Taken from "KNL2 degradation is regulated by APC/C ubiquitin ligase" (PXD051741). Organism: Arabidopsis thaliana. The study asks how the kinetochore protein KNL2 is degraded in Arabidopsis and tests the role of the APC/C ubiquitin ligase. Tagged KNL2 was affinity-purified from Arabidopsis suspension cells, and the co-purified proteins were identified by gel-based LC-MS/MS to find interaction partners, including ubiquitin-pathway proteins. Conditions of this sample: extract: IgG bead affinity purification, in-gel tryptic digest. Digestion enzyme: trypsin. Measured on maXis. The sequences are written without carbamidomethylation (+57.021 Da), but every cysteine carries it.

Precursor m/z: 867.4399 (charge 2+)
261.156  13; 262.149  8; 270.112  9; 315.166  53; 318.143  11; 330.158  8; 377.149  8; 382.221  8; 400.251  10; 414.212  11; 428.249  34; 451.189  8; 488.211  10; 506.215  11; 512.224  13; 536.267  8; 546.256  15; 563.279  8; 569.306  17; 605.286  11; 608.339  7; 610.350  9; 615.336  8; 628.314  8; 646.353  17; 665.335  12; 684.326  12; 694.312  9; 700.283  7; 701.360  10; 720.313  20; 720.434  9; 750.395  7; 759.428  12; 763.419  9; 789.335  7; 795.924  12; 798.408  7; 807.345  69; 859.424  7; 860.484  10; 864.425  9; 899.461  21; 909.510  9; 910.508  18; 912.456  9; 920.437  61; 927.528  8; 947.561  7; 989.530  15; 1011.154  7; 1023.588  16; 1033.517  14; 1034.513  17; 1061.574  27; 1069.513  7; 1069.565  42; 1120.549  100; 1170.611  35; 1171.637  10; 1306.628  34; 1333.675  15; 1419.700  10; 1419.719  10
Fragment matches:
262.149 y2 +SR
506.215 y4 +DE
605.286 y5 +V
720.313 y6 +D
807.345 y7 +S
920.437 y8 +I
1033.517 y9 +L
1120.549 y10 +S
1306.628 y11 +W
1419.719 y12 +L
315.166 b3 +SLN
428.249 b4 +L
701.360 b6 +WS
927.528 b8 +LI
488.211 y4-H2O
789.335 y7-H2O
684.326 b6-NH3
909.510 b8-H2O
910.508 b8-NH3
400.251 a4
414.212 int NLW
1034.513 y9 13C
Peptide: SLNLWSLISDVDESR
How sure: very strong
Modifications: none
Chemical formula: C75H120N20O27
Share of listed intensity explained: 51%
Cleavages seen: 10 of 14
Observed mass: 1732.865 Da
Residues the ladder does not order: S1-N3, D12-E13, S14-R15
Probable co-eluting peptide: EASIYTGITIAEYFR [z=2] - y6 798.408, y7 899.461, y9 1069.565, y10 1170.611, y11 1333.675